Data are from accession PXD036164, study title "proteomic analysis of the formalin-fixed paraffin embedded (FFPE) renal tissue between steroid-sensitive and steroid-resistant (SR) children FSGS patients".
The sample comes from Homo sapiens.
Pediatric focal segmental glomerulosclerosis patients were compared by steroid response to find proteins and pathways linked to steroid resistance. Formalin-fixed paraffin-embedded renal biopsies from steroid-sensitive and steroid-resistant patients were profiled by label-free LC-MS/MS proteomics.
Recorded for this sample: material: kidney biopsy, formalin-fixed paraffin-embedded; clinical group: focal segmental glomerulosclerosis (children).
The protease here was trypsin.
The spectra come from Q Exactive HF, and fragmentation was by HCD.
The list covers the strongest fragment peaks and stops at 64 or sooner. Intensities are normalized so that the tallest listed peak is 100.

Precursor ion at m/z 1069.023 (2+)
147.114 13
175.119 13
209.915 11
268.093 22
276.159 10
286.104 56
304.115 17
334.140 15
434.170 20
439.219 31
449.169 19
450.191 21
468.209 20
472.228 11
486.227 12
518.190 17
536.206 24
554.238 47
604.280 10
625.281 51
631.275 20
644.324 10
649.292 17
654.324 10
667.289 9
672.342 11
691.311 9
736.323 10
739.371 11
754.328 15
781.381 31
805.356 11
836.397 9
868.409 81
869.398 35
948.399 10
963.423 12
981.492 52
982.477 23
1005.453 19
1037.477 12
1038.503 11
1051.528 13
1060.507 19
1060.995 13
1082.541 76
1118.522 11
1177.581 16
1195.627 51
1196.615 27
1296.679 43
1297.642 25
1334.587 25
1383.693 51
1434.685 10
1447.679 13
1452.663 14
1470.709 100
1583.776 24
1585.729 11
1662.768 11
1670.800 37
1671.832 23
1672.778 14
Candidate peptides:
  DSTYSLSSTLTLSK(fo)ADYEK [90%]
Modified residues: formylation on K14 | Molecular formula: C92H145N21O37 | Theoretical neutral mass: 2136.0110 Da | Share of listed intensity explained: 58% | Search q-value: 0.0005 | Measured neutral mass: 2136.031 Da
Interpreted peaks:
147.114 13 y1
175.119 13 ?
209.915 11 ?
268.093 22 ?
276.159 10 y2
286.104 56 b3-H2O
304.115 17 b3
334.140 15 ?
434.170 20 ?
439.219 31 y3
449.169 19 b4-H2O
450.191 21 ?
468.209 20 ?
472.228 11 ?
486.227 12 ?
518.190 17 ?
536.206 24 b5-H2O
554.238 47 y4
604.280 10 ?
625.281 51 y5
631.275 20 ?
644.324 10 ?
649.292 17 b6-H2O
654.324 10 ?
667.289 9 b6
672.342 11 ?
691.311 9 ?
736.323 10 b7-H2O
739.371 11 ?
754.328 15 b7
781.381 31 y6
805.356 11 ?
836.397 9 ?
868.409 81 y7
869.398 35 ?
948.399 10 ?
963.423 12 ?
981.492 52 y8
982.477 23 ?
1005.453 19 ?
1037.477 12 b10-H2O
1038.503 11 ?
1051.528 13 ?
1060.507 19 p-NH3++
1060.995 13 ?
1082.541 76 y9
1118.522 11 ?
1177.581 16 ?
1195.627 51 y10
1196.615 27 ?
1296.679 43 y11
1297.642 25 ?
1334.587 25 ?
1383.693 51 y12
1434.685 10 ?
1447.679 13 ?
1452.663 14 ?
1470.709 100 y13
1583.776 24 b15
1585.729 11 ?
1662.768 11 ?
1670.800 37 ?
1671.832 23 ?
1672.778 14 ?